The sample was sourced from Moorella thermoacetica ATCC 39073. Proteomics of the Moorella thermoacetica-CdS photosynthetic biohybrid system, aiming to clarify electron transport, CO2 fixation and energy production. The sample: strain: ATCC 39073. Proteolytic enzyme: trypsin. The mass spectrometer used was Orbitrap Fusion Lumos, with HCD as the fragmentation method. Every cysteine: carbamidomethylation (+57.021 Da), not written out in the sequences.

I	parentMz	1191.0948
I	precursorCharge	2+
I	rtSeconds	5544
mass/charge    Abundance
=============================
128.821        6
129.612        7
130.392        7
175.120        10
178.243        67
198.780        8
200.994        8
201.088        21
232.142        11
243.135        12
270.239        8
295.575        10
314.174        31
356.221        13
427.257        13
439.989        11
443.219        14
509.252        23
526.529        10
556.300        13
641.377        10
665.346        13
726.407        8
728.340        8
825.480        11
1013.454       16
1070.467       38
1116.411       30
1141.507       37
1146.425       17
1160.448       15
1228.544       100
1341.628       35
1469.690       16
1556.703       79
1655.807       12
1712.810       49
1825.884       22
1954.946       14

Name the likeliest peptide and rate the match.
  AELLELGVSQISAGSCTGVGGYGR 99%

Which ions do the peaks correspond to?
y1 at 175.12, y2 at 232.14, y5 at 509.25, y7 at 665.35, y10 at 1013.45, y11 at 1070.47, y12 at 1141.51, y13 at 1228.54, y14 at 1341.63, y15 at 1469.69, y16 at 1556.70, y17 at 1655.81, y18 at 1712.81, y19 at 1825.88, y20 at 1954.95, b2 at 201.09, b3 at 314.17, b4 at 427.26, b5 at 556.30, b7 at 726.41, b8 at 825.48, internal-EL at 243.14, internal-ELL at 356.22

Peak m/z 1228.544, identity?
m/z 1228.544 = y13; the last 13 residues (SAGSCTGVGGYGR), charge 1+.

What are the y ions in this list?
y1, y2, y5, y7, y10, y11, y12, y13, y14, y15, y16, y17, y18, y19 and y20.

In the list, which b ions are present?
b2, b3, b4, b5, b7 and b8.

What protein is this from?
Iron-only hydrogenase maturation protein HydG (Moth_1734, Q2RHQ4), residues 321 to 344; number of other genes with the same peptide: 2.